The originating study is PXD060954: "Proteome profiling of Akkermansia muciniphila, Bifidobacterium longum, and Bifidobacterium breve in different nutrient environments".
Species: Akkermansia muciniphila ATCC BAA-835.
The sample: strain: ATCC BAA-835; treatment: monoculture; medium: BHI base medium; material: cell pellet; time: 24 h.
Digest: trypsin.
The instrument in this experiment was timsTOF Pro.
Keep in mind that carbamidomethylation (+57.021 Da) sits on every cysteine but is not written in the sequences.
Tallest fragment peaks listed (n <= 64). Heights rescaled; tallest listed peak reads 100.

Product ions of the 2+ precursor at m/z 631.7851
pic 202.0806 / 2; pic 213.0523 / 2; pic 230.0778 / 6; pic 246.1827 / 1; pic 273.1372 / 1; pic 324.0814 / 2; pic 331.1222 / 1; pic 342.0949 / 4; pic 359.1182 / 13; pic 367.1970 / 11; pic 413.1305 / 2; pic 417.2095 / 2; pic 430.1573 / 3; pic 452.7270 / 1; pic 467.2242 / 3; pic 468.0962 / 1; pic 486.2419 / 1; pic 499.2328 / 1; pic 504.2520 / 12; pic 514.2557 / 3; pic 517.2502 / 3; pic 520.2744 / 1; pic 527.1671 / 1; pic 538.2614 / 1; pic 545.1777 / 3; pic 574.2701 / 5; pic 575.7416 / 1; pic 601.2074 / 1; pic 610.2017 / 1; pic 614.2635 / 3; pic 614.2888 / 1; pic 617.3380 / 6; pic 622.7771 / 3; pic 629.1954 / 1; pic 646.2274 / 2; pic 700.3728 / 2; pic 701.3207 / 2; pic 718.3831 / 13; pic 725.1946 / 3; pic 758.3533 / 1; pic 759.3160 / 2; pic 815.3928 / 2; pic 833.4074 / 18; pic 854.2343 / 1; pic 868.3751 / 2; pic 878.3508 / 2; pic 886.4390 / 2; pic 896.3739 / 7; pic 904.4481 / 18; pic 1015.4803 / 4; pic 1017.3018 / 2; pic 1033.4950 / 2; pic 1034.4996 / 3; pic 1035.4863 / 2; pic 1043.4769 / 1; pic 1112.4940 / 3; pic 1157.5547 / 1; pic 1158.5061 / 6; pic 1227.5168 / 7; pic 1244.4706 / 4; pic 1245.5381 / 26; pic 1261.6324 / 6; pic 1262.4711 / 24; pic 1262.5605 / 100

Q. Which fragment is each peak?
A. 367.1970: y3, 504.2520: y4, 617.3380: y5, 718.3831: y6, 833.4074: y7, 417.2095: y7(2+), 904.4481: y8, 452.7270: y8(2+), 1033.4950: y9, 517.2502: y9(2+), 574.2701: y10(2+), 230.0778: b2, 359.1182: b3, 430.1573: b4, 545.1777: b5, 646.2274: b6, 759.3160: b7, 896.3739: b8, 486.2419: y4-H2O, 700.3728: y6-H2O, 815.3928: y7-H2O, 886.4390: y8-H2O, 1015.4803: y9-H2O, 213.0523: b2-NH3, 342.0949: b3-NH3, 413.1305: b4-NH3, 527.1671: b5-H2O, 629.1954: b6-NH3, 878.3508: b8-H2O, 202.0806: a2, 331.1222: a3, 868.3751: a8, 622.7771: precursor-H2O(2+), 1262.5605: precursor, 467.2242: internal-DTLH, 1034.4996: y9 isotope

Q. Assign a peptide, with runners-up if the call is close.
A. DNEADTLHYGK
How sure: 0.99